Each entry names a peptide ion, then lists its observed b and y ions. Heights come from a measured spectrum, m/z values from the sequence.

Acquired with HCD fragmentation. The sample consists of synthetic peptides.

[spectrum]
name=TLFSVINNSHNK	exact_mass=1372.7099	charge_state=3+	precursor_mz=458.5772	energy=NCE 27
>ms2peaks
147.11 (5) "y_1"
215.14 (51) "b_2"
261.16 (16) "y_2"
357.17 (4) "y_6^2+"
362.21 (2) "b_3"
398.21 (7) "y_3"
413.71 (22) "y_7^2+"
449.24 (1) "b_4"
463.25 (31) "y_8^2+"
485.25 (9) "y_4"
506.76 (49) "y_9^2+"
580.30 (100) "y_10^2+"
599.29 (14) "y_5"
636.84 (4) "y_11^2+"
713.33 (55) "y_6"
826.42 (49) "y_7"
925.48 (15) "y_8"
1012.52 (9) "y_9"

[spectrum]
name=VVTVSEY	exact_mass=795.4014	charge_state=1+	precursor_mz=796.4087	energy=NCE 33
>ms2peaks
182.08 (14) "y_1"
199.14 (69) "b_2"
300.19 (100) "b_3"
311.12 (6) "y_2"
398.16 (22) "y_3"
399.26 (6) "b_4"
486.29 (5) "b_5"
497.22 (5) "y_4"
598.27 (3) "y_5"
615.33 (3) "b_6"

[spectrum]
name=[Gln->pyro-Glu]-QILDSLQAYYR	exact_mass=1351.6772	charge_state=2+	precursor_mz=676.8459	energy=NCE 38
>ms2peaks
175.12 (53) "y_1"
225.12 (10) "b_2"
338.18 (35) "y_2"
338.21 (18) "b_3"
407.22 (16) "y_6^2+"
453.23 (16) "b_4"
501.25 (45) "y_3"
540.27 (19) "b_5"
572.28 (92) "y_4"
700.34 (100) "y_5"
813.43 (45) "y_6"
852.45 (3) "b_8"
900.46 (72) "y_7"
1015.48 (59) "y_8"
1128.57 (4) "y_9"

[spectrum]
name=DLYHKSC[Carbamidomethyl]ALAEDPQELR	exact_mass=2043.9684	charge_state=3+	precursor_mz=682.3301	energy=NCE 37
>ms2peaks
175.12 (19) "y_1"
229.12 (10) "b_2"
288.20 (14) "y_2"
321.68 (8) "y_5^2+"
392.18 (1) "b_3"
417.25 (6) "y_3"
452.70 (2) "b_7^2+"
488.22 (3) "b_8^2+"
529.24 (5) "b_4"
544.76 (2) "b_9^2+"
545.30 (8) "y_4"
642.36 (100) "y_5"
657.34 (4) "b_5"
744.37 (2) "b_6"
757.38 (9) "y_6"
886.43 (12) "y_7"
904.40 (1) "b_7"
957.46 (16) "y_8"
975.44 (4) "b_8"
1070.55 (3) "y_9"

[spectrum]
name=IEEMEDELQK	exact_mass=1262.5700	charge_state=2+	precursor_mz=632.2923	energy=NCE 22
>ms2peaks
147.11 (3) "y_1"
243.13 (23) "b_2"
275.17 (1) "y_2"
372.18 (8) "b_3"
388.26 (1) "y_3"
503.22 (2) "b_4"
511.23 (2) "y_8^2+"
517.30 (1) "y_4"
575.75 (2) "y_9^2+"
632.33 (100) "y_5"
761.37 (6) "y_6"
892.41 (8) "y_7"
1021.45 (27) "y_8"
1117.47 (1) "b_9"
1150.49 (5) "y_9"

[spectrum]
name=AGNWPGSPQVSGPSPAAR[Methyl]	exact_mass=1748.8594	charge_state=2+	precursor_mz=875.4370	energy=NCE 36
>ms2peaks
129.07 (6) "b_2"
189.13 (17) "y_1"
243.11 (47) "b_3"
260.17 (2) "y_2"
428.26 (11) "y_4"
429.19 (7) "b_4"
540.79 (17) "y_11^2+"
584.31 (1) "y_12^2+"
612.35 (17) "y_6"
661.35 (21) "y_14^2+"
669.37 (34) "y_7"
670.29 (4) "b_7"
754.39 (5) "y_15^2+"
756.40 (70) "y_8"
855.47 (33) "y_9"
983.53 (9) "y_10"
1080.58 (99) "y_11"
1167.61 (10) "y_12"
1224.63 (25) "y_13"
1321.69 (100) "y_14"

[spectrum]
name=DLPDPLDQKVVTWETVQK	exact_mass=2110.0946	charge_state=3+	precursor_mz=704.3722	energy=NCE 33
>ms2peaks
138.09 (2) "y_2^2+"
147.11 (9) "y_1"
229.12 (17) "b_2"
275.17 (18) "y_2"
326.17 (28) "b_3"
374.24 (10) "y_3"
441.20 (5) "b_4"
446.23 (3) "y_7^2+"
475.29 (19) "y_4"
538.25 (17) "b_5"
604.33 (17) "y_5"
609.35 (3) "y_10^2+"
673.38 (5) "y_11^2+"
730.89 (11) "y_12^2+"
787.43 (7) "y_13^2+"
790.41 (22) "y_6"
835.96 (100) "y_14^2+"
891.46 (39) "y_7"
893.47 (21) "y_15^2+"
942.00 (25) "y_16^2+"
990.53 (30) "y_8"
1089.59 (20) "y_9"
1217.69 (7) "y_10"
1345.75 (4) "y_11"
1460.77 (4) "y_12"

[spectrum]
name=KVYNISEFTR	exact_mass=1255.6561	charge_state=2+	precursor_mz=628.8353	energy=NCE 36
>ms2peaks
175.12 (11) "y_1"
228.17 (7) "b_2"
276.17 (2) "y_2"
423.24 (11) "y_3"
552.28 (6) "y_4"
618.36 (2) "b_5"
639.31 (37) "y_5"
752.39 (21) "y_6"
866.44 (32) "y_7"
1029.50 (100) "y_8"
1128.57 (30) "y_9"

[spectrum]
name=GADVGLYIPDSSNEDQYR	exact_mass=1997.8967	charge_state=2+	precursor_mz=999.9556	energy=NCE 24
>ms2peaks
175.12 (1) "y_1"
244.09 (4) "b_3"
343.16 (2) "b_4"
400.18 (3) "b_5"
466.24 (3) "y_3"
513.27 (11) "b_6"
581.27 (1) "y_4"
605.75 (2) "y_10^2+"
662.29 (2) "y_11^2+"
676.33 (22) "b_7"
789.41 (22) "b_8"
824.35 (1) "y_6"
911.39 (2) "y_7"
998.42 (6) "y_8"
1113.44 (2) "y_9"
1210.50 (100) "y_10"
1323.58 (17) "y_11"
1486.64 (13) "y_12"
1599.73 (1) "y_13"
1656.75 (4) "y_14"

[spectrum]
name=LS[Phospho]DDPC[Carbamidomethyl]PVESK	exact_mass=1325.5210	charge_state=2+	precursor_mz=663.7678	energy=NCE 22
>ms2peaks
147.11 (5) "y_1"
234.14 (32) "y_2"
281.09 (13) "b_2"
363.19 (21) "y_3"
396.12 (2) "b_3"
408.70 (16) "y_7^2+"
462.26 (3) "y_4"
466.21 (3) "y_8^2+"
511.14 (41) "b_4"
559.31 (41) "y_5"
607.23 (2) "y_10^2+"
719.34 (6) "y_6"
768.23 (14) "b_6"
816.39 (100) "y_7"
931.42 (10) "y_8"
964.35 (5) "b_8"
1046.45 (13) "y_9"
1093.39 (9) "b_9"
1180.42 (3) "b_10"
1213.44 (8) "y_10"

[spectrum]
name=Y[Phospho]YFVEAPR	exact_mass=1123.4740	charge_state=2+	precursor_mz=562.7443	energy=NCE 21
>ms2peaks
175.12 (2) "y_1"
272.17 (27) "y_2"
343.21 (46) "y_3"
359.70 (9) "y_6^2+"
407.10 (65) "b_2"
441.23 (3) "y_7^2+"
472.25 (90) "y_4"
554.17 (57) "b_3"
571.32 (93) "y_5"
653.24 (21) "b_4"
718.39 (100) "y_6"
782.28 (12) "b_5"
853.32 (8) "b_6"
881.45 (3) "y_7"

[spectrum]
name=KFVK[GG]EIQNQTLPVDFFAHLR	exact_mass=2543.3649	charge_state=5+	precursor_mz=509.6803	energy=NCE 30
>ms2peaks
175.12 (7) "y_1"
213.13 (1) "y_3^2+"
276.17 (3) "b_2"
288.20 (5) "y_2"
309.19 (2) "b_4^2+"
322.19 (3) "y_5^2+"
367.87 (28) "y_9^3+"
373.71 (3) "b_5^2+"
375.24 (12) "b_3"
395.72 (4) "y_6^2+"
410.56 (2) "b_9^3+"
425.26 (10) "y_3"
430.26 (3) "b_6^2+"
444.24 (2) "b_10^3+"
453.24 (14) "y_7^2+"
494.28 (5) "b_7^2+"
496.30 (18) "y_4"
502.77 (10) "y_8^2+"
551.30 (100) "y_9^2+"
600.32 (2) "y_15^3+"
607.84 (4) "y_10^2+"
615.34 (11) "b_9^2+"
617.38 (3) "b_4"
643.37 (23) "y_5"
665.86 (16) "b_10^2+"
722.40 (2) "b_11^2+"
746.42 (7) "b_5"
790.44 (16) "y_6"
859.50 (6) "b_6"
905.46 (46) "y_7"
987.56 (6) "b_7"
1004.53 (11) "y_8"
1101.58 (3) "y_9"

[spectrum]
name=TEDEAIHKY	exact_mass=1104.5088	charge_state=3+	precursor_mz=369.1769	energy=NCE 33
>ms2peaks
182.08 (17) "y_1"
224.12 (10) "y_3^2+"
231.10 (17) "b_2"
280.66 (10) "y_4^2+"
310.18 (79) "y_2"
316.18 (7) "y_5^2+"
346.12 (7) "b_3"
380.70 (4) "y_6^2+"
438.22 (12) "y_7^2+"
447.24 (100) "y_3"
475.17 (3) "b_4"
502.74 (3) "y_8^2+"
560.32 (20) "y_4"
631.36 (33) "y_5"
760.40 (8) "y_6"
875.43 (6) "y_7"

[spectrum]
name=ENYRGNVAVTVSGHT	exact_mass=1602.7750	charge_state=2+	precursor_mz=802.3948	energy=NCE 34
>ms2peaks
244.09 (4) "b_2"
257.12 (68) "y_2"
314.15 (26) "y_3"
401.18 (40) "y_4"
417.20 (8) "b_7^2+"
452.72 (15) "b_8^2+"
500.25 (15) "y_5"
502.25 (6) "b_9^2+"
552.78 (14) "b_10^2+"
563.26 (10) "b_4"
601.29 (18) "y_6"
734.32 (10) "b_6"
742.87 (15) "b_14^2+"
771.40 (17) "y_8"
833.39 (19) "b_7"
904.43 (29) "b_8"
1003.50 (42) "b_9"
1104.54 (29) "b_10"
1203.61 (31) "b_11"
1290.64 (29) "b_12"
1347.67 (100) "b_13"